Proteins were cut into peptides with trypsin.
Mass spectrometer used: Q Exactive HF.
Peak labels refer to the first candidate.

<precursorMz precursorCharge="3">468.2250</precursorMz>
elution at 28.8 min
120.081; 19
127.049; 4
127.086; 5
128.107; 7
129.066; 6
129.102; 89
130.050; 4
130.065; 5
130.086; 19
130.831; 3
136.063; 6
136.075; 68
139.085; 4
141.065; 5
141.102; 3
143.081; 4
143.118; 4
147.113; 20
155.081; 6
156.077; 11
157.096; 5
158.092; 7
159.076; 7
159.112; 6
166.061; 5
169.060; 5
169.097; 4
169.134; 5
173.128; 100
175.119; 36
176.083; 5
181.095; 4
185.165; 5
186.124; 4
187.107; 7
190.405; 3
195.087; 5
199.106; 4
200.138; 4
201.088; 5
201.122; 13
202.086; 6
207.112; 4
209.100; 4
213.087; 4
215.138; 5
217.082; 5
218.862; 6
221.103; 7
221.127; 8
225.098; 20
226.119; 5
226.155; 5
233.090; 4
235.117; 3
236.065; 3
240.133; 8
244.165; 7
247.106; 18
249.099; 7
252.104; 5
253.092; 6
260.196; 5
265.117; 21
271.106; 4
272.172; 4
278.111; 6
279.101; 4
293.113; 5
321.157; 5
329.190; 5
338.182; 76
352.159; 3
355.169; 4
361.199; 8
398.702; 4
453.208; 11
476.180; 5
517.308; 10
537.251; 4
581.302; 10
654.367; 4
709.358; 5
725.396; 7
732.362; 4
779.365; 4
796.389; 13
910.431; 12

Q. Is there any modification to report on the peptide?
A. None.

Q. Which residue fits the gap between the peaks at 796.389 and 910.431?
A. Observed difference: 114.042. Matching residue: asparagine (N). Residue mass: 114.043.

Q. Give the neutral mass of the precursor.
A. 1401.653 Da, found by subtracting 1.00728 from the m/z and multiplying the difference by 3.

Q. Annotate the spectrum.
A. 173.128 a2; 338.182 y2; 136.075 Imm-Y; 175.119 y1; 265.117 internal EY-CO; 796.389 y6; 201.122 b2; 910.431 y7; 453.208 y3; 581.302 y4; 158.092 y1-NH3; 278.111 internal YN; 321.157 y2-NH3; 293.113 internal EY; 709.358 y5; 398.702 y6 2+; 779.365 y6-NH3; 537.251 y8 2+

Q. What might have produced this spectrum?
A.
- SLEYNSQKDYR: almost certain, 99%

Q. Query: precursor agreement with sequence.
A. The expected m/z is 468.2248, making the error +0.5 ppm.

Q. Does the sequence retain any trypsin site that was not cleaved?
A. 1 altogether: after K8.

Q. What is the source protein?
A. Ketol-acid reductoisomerase, mitochondrial (An09g03940, A0A3F3R5D9, Aspergillus niger), residues 360 to 370 (other genes whose proteins hold it: 6).

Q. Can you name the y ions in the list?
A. y1, y2, y3, y4, y5, y6, y7 and y8.